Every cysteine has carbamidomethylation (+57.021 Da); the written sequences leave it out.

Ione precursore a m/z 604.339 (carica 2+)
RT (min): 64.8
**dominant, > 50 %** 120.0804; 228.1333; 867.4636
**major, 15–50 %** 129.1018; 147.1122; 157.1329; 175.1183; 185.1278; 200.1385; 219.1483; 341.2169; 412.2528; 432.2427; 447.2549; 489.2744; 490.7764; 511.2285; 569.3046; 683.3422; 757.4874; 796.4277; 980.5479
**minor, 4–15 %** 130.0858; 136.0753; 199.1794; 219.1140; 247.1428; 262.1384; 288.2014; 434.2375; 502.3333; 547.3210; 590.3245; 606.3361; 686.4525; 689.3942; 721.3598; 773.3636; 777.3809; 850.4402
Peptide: (carb)-ALLALNHGLDK (0.99)
Formula: C53H90N16O16; Neutral mass: 1206.663 Da; Order not fixed by the main ion series: G8-L9
Fragment annotation:
- 147.1122: y1
- 262.1384: y2
- 432.2427: y4
- 569.3046: y5
- 683.3422: y6
- 796.4277: y7
- 867.4636: y8
- 434.2375: y8(2+)
- 980.5479: y9
- 490.7764: y9(2+)
- 547.3210: y10(2+)
- 228.1333: b2
- 341.2169: b3
- 412.2528: b4
- 129.1018: y1-18
- 130.0858: y1-17
- 850.4402: y8-17
- 200.1385: a2
- 157.1329: int LA-28
- 185.1278: int LA

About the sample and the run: The sample analysed here came from Homo sapiens. Recorded for this sample: run type: fraction series; strain: HEK293; material: cells; dose: 1 mg peptide; fraction: 03. The proteins underwent trypsin digestion. Peptides were fragmented with HCD.